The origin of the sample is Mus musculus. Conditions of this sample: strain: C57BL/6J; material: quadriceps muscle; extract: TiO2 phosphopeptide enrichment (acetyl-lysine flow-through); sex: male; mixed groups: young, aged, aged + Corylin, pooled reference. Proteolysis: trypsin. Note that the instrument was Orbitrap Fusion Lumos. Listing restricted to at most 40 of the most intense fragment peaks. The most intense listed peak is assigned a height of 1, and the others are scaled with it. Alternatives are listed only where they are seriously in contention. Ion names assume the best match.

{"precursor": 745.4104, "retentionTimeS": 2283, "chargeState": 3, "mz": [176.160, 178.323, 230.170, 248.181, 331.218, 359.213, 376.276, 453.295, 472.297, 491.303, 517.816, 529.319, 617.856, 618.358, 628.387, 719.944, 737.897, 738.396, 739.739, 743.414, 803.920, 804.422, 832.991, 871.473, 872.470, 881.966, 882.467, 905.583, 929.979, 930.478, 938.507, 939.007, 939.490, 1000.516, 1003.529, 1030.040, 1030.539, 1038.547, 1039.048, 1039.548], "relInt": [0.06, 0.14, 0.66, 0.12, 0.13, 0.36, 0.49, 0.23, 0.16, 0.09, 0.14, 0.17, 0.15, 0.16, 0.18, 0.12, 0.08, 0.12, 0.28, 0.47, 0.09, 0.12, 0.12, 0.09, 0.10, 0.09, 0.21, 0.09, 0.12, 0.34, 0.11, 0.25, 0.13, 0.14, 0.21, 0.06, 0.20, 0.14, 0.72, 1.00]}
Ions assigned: 376.276 = y1 | 491.303 = y2 | 905.583 = y4 | 453.295 = y4²⁺ | 517.816 = y5²⁺ | 617.856 = y7²⁺ | 803.920 = y10²⁺ | 881.966 = y12²⁺ | 938.507 = y13²⁺ | 359.213 = b1 | 472.297 = b2 | 529.319 = b3 | 628.387 = b4 | 743.414 = b5 | 871.473 = b6 | 1000.516 = b7 | 872.470 = b12²⁺ | 929.979 = b13²⁺ | 737.897 = y9-NH3²⁺ | 331.218 = a1 | 739.739 = parent-NH3³⁺ | 230.170 = tag ion | 618.358 = y7²⁺ 13C | 738.396 = y9-NH3²⁺ 13C | 804.422 = y10²⁺ 13C
Best candidate: [TMT6plex]-ELGVDQEAEEGK[TMT6plex]DK[TMT6plex]
Match confidence: 0.99
Theoretical neutral mass: 2233.2046 Da
Precursor error: +2.1 ppm
Bond coverage: 11 of 13
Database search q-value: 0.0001
Taxon: Mus musculus
Neutral mass: 2233.209 Da